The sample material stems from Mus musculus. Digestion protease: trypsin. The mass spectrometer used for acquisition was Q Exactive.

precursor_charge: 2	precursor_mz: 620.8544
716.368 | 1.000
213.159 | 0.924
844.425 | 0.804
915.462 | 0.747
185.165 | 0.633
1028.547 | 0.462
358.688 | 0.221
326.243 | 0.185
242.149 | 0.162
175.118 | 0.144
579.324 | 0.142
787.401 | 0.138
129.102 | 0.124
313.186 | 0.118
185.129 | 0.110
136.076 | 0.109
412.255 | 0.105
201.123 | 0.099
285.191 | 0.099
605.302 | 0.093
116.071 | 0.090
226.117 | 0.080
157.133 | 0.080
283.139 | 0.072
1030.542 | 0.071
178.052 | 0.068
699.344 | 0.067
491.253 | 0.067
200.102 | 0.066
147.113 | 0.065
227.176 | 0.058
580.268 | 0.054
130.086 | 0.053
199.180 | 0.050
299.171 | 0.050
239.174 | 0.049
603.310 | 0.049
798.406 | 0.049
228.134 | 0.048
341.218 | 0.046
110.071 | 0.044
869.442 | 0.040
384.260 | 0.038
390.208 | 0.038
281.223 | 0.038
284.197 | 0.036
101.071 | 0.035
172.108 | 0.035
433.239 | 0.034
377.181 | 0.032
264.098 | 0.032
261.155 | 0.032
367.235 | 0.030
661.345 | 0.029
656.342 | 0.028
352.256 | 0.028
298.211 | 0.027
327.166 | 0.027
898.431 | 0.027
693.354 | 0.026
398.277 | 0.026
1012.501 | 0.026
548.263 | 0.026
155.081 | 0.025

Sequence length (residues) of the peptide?
It has 12 residues.

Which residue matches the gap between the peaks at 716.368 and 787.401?
The separation is 71.033, consistent with alanine (A) at residue mass 71.037.

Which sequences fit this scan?
VLLAGAPQTSQR (99%)

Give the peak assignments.
175.118 -> y1; 390.208 -> y3; 491.253 -> y4; 716.368 -> y6; 358.688 -> y6++; 787.401 -> y7; 844.425 -> y8; 915.462 -> y9; 1028.547 -> y10; 213.159 -> b2; 326.243 -> b3; 699.344 -> y6-NH3; 898.431 -> y9-NH3; 185.165 -> a2; 157.133 -> internal LA-CO; 185.129 -> internal LA; 199.180 -> internal LL-CO; 200.102 -> internal AGA; 226.117 -> internal PQ; 227.176 -> internal LL; 242.149 -> internal LAG; 298.211 -> internal LLA; 313.186 -> internal LAGA; 327.166 -> internal PQT; 101.071 -> imm(Q)